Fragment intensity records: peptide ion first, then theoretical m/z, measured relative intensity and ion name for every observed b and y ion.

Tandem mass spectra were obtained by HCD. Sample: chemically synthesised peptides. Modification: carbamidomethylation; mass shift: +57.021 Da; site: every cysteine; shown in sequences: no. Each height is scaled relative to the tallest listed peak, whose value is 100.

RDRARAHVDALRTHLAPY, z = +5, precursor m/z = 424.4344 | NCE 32
182.081; 7 y1
214.622; 1 b3^2
272.135; 5 b2
279.134; 57 y2
288.495; 1 b7^3
321.518; 2 b8^3
328.191; 1 b5^2
350.171; 1 y3
359.860; 9 b9^3
363.710; 1 b6^2
383.539; 1 b10^3
419.231; 1 y11^3
421.234; 1 b11^3
432.239; 4 b7^2
473.268; 3 b12^3
481.773; 1 b8^2
499.274; 1 b4
506.950; 5 b13^3
539.287; 6 b9^2
540.630; 2 y14^3
552.636; 100 b14^3
564.309; 1 y15^3
574.805; 1 b10^2
578.809; 1 y10^2
590.331; 4 b15^3
759.922; 1 b13^2

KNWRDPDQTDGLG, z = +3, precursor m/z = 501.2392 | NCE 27
189.123; 5 y2
243.145; 1 b2
350.680; 1 b5^2
456.720; 4 b7^2
520.749; 7 b8^2
571.273; 6 b9^2
628.786; 7 b10^2
657.297; 100 b11^2
700.353; 11 b5
713.839; 11 b12^2
912.432; 1 b7
1313.587; 1 b11

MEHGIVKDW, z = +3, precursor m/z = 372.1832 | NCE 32
199.578; 13 b3^2
205.097; 49 y1
320.124; 50 y2
398.149; 17 b3
427.730; 35 y7^2
448.219; 100 y3
455.171; 29 b4
492.251; 5 y8^2
547.287; 48 y4
568.255; 13 b5
660.372; 5 y5
667.323; 4 b6
717.393; 26 y6

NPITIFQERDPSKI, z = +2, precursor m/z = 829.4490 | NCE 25
260.197; 27 y2
325.187; 57 b3
426.235; 22 b4
444.282; 100 y4
539.319; 16 b5
715.410; 17 y6
763.902; 93 b13^2
772.428; 50 y13^2
844.452; 32 y7
1119.579; 69 y9
1214.616; 95 b10
1232.663; 23 y10
1333.711; 50 y11

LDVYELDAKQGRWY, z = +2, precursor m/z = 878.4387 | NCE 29
182.081; 2 y1
229.118; 60 b2
328.187; 86 b3
368.160; 6 y2
454.741; 7 y7^2
491.250; 17 b4
568.796; 20 y9^2
581.283; 55 y4
620.293; 42 b5
633.317; 29 y10^2
694.862; 24 b12^2
709.342; 66 y5
714.849; 78 y11^2
733.377; 7 b6
764.383; 79 y12^2
787.902; 12 b13^2
821.897; 26 y13^2
837.437; 47 y6
848.404; 15 b7
908.474; 97 y7
919.441; 6 b8
1023.501; 100 y8
1047.536; 2 b9
1136.585; 79 y9
1175.594; 8 b10
1265.627; 60 y10
1388.717; 3 b12
1428.691; 36 y11
1527.759; 5 y12
1642.786; 2 y13

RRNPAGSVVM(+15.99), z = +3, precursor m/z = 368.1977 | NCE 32
157.108; 4 b2^2
166.053; 88 y1
214.130; 7 b3^2
265.122; 4 y2
298.175; 3 b5^2
313.210; 2 b2
326.686; 10 b6^2
370.202; 100 b7^2
419.736; 42 b8^2
427.252; 3 b3
469.270; 4 b9^2
652.364; 3 b6
739.396; 7 b7
838.464; 11 b8

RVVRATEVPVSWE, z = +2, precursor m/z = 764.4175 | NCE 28
148.060; 26 y1
256.177; 10 b2
334.140; 27 y2
406.741; 15 b7^2
421.172; 18 y3
456.275; 31 b8^2
504.801; 15 b9^2
511.346; 8 b4
554.335; 52 b10^2
597.851; 61 b11^2
617.293; 73 y5
690.891; 100 b12^2
716.361; 24 y6
812.474; 20 b7
911.542; 28 b8